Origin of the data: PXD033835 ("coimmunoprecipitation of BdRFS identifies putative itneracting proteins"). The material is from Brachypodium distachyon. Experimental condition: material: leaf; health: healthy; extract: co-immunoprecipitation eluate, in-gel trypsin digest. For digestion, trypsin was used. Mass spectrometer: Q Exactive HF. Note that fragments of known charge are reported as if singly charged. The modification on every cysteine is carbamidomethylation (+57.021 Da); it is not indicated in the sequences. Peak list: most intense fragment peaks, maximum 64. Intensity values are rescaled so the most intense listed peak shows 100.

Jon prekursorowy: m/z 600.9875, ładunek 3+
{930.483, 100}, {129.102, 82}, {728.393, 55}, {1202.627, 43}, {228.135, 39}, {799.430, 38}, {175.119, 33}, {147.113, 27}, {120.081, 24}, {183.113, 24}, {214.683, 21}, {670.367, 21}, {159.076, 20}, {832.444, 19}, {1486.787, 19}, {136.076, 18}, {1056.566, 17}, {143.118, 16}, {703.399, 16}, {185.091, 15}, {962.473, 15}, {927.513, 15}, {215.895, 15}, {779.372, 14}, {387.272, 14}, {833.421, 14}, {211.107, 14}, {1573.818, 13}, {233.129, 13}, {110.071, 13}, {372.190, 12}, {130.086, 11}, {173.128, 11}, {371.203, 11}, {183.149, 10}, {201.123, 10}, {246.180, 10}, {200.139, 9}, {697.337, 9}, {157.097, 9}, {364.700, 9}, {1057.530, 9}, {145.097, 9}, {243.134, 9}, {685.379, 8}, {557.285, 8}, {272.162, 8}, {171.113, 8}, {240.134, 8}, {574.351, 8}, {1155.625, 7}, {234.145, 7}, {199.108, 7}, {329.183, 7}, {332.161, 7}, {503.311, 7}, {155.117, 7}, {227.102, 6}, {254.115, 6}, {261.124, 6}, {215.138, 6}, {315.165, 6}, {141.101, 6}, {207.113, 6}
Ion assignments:
- 175.119: y1 +R
- 387.272: y3 +IV
- 728.393: y6 +PED
- 364.700: y6 2+
- 799.430: y7 +A
- 1056.566: y9 +EK
- 1155.625: y10 +V
- 1486.787: y13 +PSF
- 1573.818: y14 +S
- 228.135: b2 +LN
- 315.165: b3 +S
- 211.107: b2-NH3
- 200.139: a2
- 329.183: int. EKA
- 332.161: int. PSF
- 120.081: immonium F
Suggested sequence: LNSPSFVEKAPEDIVR
P(correct): 0.99
Modifications: none; Chemical formula: C80H129N21O26; Calculated mass: 1799.9418 Da; Mass error: -0.6 ppm; Matched intensity: 29%; Bond coverage: 8 of 15; Source protein: valine--tRNA ligase (LOC100833141, I1H3J7); Residues: 918-933; Neutral mass: 1799.941 Da; Stretches of unproven order: L1-N2, P4-F6, E8-K9, P11-D13, I14-V15